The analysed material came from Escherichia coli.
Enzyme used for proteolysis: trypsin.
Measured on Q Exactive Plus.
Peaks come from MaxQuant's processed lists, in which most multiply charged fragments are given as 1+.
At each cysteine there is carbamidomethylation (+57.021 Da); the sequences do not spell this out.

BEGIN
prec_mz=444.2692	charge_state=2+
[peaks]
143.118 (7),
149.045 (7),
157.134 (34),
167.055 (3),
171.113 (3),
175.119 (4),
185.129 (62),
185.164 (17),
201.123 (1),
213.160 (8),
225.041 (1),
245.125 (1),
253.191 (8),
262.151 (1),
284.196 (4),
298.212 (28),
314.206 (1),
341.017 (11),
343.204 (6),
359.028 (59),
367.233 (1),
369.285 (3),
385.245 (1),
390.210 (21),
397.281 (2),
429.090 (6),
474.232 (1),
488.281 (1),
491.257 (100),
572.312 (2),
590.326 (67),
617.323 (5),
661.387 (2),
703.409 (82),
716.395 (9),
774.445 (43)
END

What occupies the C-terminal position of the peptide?
That is arginine (R).

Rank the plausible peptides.
IALVTGASR
Est. probability: 99%

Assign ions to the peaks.
y1 +R 175.119
y2 +S 262.151
y4 +GA 390.210
y5 +T 491.257
y6 +V 590.326
y7 +L 703.409
y8 +A 774.445
b2 +IA 185.129
b3 +L 298.212
b4 +V 397.281
y2-17 245.125
y5-17 474.232
y6-18 572.312
y7-18(2+) 343.204
a2 157.134
a4 369.285
internal-LV-28 185.164
internal-VT 201.123
internal-LV 213.160
internal-ALV 284.196
internal-LVT 314.206
internal-ALVT 385.245

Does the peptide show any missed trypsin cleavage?
No missed sites.